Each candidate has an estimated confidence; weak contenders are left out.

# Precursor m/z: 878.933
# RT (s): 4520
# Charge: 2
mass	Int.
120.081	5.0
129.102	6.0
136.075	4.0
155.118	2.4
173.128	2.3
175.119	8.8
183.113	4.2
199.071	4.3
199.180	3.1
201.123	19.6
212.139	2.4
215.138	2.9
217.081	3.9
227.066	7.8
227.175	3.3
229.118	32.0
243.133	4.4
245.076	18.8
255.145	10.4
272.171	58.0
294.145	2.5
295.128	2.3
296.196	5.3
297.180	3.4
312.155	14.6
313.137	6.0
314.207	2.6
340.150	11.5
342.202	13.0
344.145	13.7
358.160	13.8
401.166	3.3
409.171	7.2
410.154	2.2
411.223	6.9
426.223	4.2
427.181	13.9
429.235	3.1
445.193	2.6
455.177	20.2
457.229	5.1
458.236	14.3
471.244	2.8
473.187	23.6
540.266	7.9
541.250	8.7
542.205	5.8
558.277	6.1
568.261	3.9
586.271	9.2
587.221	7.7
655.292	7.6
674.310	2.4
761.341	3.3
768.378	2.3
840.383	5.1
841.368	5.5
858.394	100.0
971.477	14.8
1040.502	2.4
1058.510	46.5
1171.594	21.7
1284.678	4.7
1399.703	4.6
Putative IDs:
1) EDIDLLSIPSSEGEPR [99%]
PTMs: none
Chemical formula: C74H121N19O30
Explained intensity: 80%
Cleavages seen: 12 of 15
Protein's organism: Treponema denticola
Precursor neutral mass: 1755.851 Da
What each peak is:
175.12: y1 +R
272.17: y2 +P
458.24: y4 +GE
674.31: y6 +SE
761.34: y7 +S
858.39: y8 +P
971.48: y9 +I
1058.51: y10 +S
1171.59: y11 +L
1284.68: y12 +L
1399.70: y13 +D
245.08: b2 +ED
358.16: b3 +I
473.19: b4 +D
586.27: b5 +L
255.15: y2-NH3
840.38: y8-H2O
841.37: y8-NH3
1040.50: y10-H2O
227.07: b2-H2O
340.15: b3-H2O
455.18: b4-H2O
568.26: b5-H2O
768.38: b7-H2O
217.08: a2
445.19: a4
558.28: a5
173.13: internal LS-CO
183.11: internal LS-H2O
199.18: internal LL-CO
201.12: internal LS
227.18: internal LL
229.12: internal DI
296.20: internal LLS-H2O
314.21: internal LLS
342.20: internal IDL
344.15: internal DID
401.17: internal PSSE
429.24: internal DLLS
457.23: internal DIDL

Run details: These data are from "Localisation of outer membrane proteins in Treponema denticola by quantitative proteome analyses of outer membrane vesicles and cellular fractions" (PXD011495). The sample material stems from Treponema denticola ATCC 35405. Sample details: strain: ATCC 35405. Enzymatic digestion was performed using trypsin. Instrument: Q Exactive.